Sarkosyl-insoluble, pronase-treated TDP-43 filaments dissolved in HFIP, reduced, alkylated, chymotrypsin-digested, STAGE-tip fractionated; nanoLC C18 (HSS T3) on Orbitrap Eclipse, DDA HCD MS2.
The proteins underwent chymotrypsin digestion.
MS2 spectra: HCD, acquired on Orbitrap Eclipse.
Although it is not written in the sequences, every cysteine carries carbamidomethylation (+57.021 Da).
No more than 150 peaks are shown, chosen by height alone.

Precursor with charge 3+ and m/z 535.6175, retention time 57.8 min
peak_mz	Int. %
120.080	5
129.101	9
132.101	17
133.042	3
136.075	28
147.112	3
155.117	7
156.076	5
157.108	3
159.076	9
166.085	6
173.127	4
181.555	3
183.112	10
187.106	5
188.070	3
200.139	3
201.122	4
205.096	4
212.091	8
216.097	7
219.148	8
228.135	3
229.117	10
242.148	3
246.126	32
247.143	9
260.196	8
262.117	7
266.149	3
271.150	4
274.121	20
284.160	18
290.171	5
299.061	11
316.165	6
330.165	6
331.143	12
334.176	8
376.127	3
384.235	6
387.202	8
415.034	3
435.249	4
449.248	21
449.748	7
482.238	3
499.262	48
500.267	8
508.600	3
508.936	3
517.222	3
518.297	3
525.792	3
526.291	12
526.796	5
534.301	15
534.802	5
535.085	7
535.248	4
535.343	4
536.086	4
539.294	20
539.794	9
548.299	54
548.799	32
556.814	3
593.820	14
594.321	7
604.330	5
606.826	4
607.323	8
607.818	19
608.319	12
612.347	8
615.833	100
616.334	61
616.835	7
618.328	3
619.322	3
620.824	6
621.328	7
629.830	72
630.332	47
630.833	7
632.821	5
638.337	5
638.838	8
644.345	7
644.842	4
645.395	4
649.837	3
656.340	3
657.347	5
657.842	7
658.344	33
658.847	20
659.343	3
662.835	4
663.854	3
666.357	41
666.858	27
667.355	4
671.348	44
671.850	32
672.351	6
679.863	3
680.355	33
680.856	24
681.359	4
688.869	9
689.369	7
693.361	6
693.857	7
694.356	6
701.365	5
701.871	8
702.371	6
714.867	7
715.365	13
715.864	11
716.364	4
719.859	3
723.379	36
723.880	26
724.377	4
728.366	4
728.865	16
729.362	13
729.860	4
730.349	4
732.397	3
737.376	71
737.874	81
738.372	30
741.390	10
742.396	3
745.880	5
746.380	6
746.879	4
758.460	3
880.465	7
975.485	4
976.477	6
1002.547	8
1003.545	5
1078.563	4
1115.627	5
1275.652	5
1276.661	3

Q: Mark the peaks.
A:
132.101	y1+
136.075	imm Y
216.097	int(TN)
228.135	y2-H2O+
229.117	y2-NH3+
271.150	b2+
330.165	y3-NH3+
384.235	b3+
449.248	b7++
449.748	b7++ isotope
482.238	b4-NH3+
499.262	b4+
500.267	b4+ isotope
539.294	b9-H2O++
539.794	b9-H2O++ isotope
548.299	b9++
548.799	b9++ isotope
612.347	b5+
620.824	b10-H2O++
621.328	b10-H2O++ isotope
629.830	b10++
630.332	b10++ isotope
630.833	b10++ 2nd isotope
671.348	b11-H2O++
671.850	b11-H2O++ isotope
672.351	b11-H2O++ 2nd isotope
680.355	b11++
680.856	b11++ isotope
681.359	b11++ 2nd isotope
723.379	b6-H2O+
724.377	b6-H2O+ isotope
728.366	b12-H2O++
728.865	b12-NH3++
729.362	b12-NH3++ isotope
729.860	b12-NH3++ 2nd isotope
737.376	b12++
737.874	b12++ isotope
738.372	b12++ 2nd isotope
741.390	b6+
742.396	b6+ isotope
880.465	b7-NH3+
975.485	y8-H2O+
976.477	y8-NH3+
1078.563	b9-NH3+

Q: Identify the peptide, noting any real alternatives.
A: RNLDIERPTYTNL - high

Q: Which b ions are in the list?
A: b2, b3, b4, b5, b6, b7, b9, b10, b11 and b12.

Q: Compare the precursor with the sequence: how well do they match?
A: A theoretical m/z of 535.6179 puts the error at -0.7 ppm.

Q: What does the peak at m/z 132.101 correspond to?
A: m/z 132.101 is identified as y1+, representing the last residue (L), charge 1+.

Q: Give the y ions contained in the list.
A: y1.